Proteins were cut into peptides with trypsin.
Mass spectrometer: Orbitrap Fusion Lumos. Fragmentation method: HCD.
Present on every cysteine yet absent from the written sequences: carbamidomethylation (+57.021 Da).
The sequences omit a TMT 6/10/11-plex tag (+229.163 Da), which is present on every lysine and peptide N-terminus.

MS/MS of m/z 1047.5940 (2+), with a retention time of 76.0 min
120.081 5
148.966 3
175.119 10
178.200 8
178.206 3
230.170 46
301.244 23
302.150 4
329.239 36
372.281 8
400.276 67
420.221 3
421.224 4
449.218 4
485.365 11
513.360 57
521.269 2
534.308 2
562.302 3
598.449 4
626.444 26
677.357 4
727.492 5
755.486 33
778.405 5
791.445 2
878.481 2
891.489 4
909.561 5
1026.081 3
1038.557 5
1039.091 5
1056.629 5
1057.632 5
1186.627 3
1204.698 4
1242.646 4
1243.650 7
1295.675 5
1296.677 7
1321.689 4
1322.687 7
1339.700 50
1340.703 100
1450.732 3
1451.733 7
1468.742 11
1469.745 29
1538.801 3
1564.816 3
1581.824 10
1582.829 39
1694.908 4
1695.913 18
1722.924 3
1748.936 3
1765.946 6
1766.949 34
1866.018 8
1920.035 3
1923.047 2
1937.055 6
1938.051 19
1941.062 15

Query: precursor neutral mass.
2093.173 Da, where the mass equals 2 times (m/z − 1.00728).

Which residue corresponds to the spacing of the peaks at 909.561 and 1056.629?
The separation is 147.068, consistent with phenylalanine (F) at residue mass 147.068.

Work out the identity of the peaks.
175.119 [y1 +R] | 420.221 [y4 +SSA] | 521.269 [y5 +T] | 677.357 [y7 +GV] | 778.405 [y8 +T] | 891.489 [y9 +L] | 1038.557 [y10 +F] | 1242.646 [y12 +GF] | 1339.700 [y13 +P] | 1468.742 [y14 +E] | 1581.824 [y15 +I] | 1694.908 [y16 +I] | 1765.946 [y17 +A] | 329.239 [b1 +V] | 400.276 [b2 +A] | 513.360 [b3 +I] | 626.444 [b4 +I] | 755.486 [b5 +E] | 909.561 [b7 +PG] | 1056.629 [b8 +F] | 1321.689 [y13-H2O] | 1450.732 [y14-H2O] | 1748.936 [y17-NH3] | 301.244 [a1] | 372.281 [a2] | 485.365 [a3] | 598.449 [a4] | 727.492 [a5] | 302.150 [PGF internal] | 449.218 [PGFF internal] | 562.302 [PGFFL internal] | 120.081 [F immonium] | 230.170 [intact tag] | 1057.632 [b8 M+1] | 1243.650 [y12 M+1]

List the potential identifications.
VAIIEPGFFLTGVTSSAR 0.99

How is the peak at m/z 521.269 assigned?
What appears at m/z 521.269 is y5, namely the last 5 residues (TSSAR), charge 1+.

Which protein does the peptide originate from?
Retinol dehydrogenase 16 (Rdh16, O54909), residues 201 to 218; it is shared, with other genes numbering 2.

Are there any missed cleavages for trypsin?
Zero missed sites.

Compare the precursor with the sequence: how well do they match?
Theory gives m/z 1047.5935; the error is then +0.5 ppm.